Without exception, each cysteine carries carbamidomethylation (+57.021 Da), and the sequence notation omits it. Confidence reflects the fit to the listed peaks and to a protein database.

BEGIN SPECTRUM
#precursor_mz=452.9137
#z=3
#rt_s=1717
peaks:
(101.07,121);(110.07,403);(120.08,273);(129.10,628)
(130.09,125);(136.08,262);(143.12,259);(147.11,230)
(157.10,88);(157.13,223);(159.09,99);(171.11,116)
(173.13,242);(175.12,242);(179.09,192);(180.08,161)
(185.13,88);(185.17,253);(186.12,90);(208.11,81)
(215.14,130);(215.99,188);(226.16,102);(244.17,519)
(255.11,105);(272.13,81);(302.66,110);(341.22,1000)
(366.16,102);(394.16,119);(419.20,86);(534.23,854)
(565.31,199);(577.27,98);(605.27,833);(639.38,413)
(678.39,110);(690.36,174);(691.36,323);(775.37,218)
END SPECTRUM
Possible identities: {"DRFDAIGIQPPK": "99%"}
Monoisotopic mass: 1355.7197 Da
Cleavages seen: 9 of 11
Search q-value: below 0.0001
Measured neutral mass: 1355.719 Da
Order taken from the database: D1-R2, I8-Q9
Peak labels:
ion	m/z
y3	341.22
b4	534.23
b5	605.27
y1-H2O	129.10
y2	244.17
y6	639.38
immonium F	120.08
y1	147.11
int. AI-CO	157.13
b7	775.37
y1-NH3	130.09
immonium Q	101.07
y3++	171.11
b2-NH3	255.11
y2-H2O	226.16
a5	577.27
int. AI	185.13
b3	419.20
b2	272.13

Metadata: Biological source: Echinococcus multilocularis. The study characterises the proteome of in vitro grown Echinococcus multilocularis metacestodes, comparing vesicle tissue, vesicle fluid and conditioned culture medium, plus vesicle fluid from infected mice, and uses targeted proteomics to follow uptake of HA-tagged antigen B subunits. Experimental condition: material: metacestode vesicle tissue; method: nanoLC C18, Q Exactive, data-dependent label-free. Cleaved with trypsin. Fragmentation: HCD.